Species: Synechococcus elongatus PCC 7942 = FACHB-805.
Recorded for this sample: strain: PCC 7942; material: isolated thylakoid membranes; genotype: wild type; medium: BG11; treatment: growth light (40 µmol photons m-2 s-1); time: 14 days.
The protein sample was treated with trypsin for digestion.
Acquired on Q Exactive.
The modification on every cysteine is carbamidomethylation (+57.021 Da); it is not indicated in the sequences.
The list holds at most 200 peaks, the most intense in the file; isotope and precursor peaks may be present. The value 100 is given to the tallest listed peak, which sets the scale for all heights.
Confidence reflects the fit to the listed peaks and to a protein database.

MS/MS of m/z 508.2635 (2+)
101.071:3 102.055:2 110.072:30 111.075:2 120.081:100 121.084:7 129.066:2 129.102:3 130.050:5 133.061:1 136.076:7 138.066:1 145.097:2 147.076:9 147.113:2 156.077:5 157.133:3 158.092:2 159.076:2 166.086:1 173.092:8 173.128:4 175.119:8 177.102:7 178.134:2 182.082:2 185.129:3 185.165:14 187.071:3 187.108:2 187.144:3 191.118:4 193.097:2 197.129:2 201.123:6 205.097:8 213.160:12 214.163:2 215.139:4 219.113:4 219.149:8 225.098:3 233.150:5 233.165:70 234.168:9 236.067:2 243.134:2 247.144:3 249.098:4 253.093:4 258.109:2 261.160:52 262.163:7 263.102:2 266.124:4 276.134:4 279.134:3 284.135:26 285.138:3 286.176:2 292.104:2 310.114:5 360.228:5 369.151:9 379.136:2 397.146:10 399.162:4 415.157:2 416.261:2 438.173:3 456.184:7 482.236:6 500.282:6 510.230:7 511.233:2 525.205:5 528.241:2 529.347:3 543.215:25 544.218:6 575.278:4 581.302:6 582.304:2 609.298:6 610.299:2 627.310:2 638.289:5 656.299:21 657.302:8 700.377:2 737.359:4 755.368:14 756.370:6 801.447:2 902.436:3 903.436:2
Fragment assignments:
m/z 147.076: y1+
m/z 284.135: y2+
m/z 399.162: y3+
m/z 456.184: y4+
m/z 543.215: y5+
m/z 656.299: y6+
m/z 755.368: y7+
m/z 902.436: y8+
m/z 261.160: b2+
m/z 360.228: b3+
m/z 129.066: y1-H2O+
m/z 130.050: y1-NH3+
m/z 266.124: y2-H2O+
m/z 438.173: y4-H2O+
m/z 525.205: y5-H2O+
m/z 638.289: y6-H2O+
m/z 737.359: y7-H2O+
m/z 233.165: a2+
m/z 173.128: internal LS-CO
m/z 185.165: internal VL-CO
m/z 201.123: internal LS
m/z 213.160: internal VL
m/z 219.149: internal FV-CO
m/z 225.098: internal DH-CO
m/z 247.144: internal FV
m/z 253.093: internal DH
m/z 310.114: internal GDH
m/z 397.146: internal SGDH
m/z 101.071: immonium Q
m/z 110.072: immonium H
m/z 120.081: immonium F
m/z 111.075: immonium H M+1
m/z 121.084: immonium F M+1
m/z 214.163: internal VL M+1
m/z 234.168: a2+ M+1
m/z 262.163: b2+ M+1
m/z 285.138: y2+ M+1
m/z 544.218: y5+ M+1
m/z 657.302: y6+ M+1
m/z 756.370: y7+ M+1
m/z 903.436: y8+ M+1
Peptide candidates:
#1 LFVLSGDHQ (confidence 0.99)
PTMs: none; Error: -1.0 ppm; Matched intensity: 74%; From protein: CBS (SEM0025, Q8GJL5); Location: 128-136; Protein's organism: Synechococcus elongatus; Precursor neutral mass: 1014.512 Da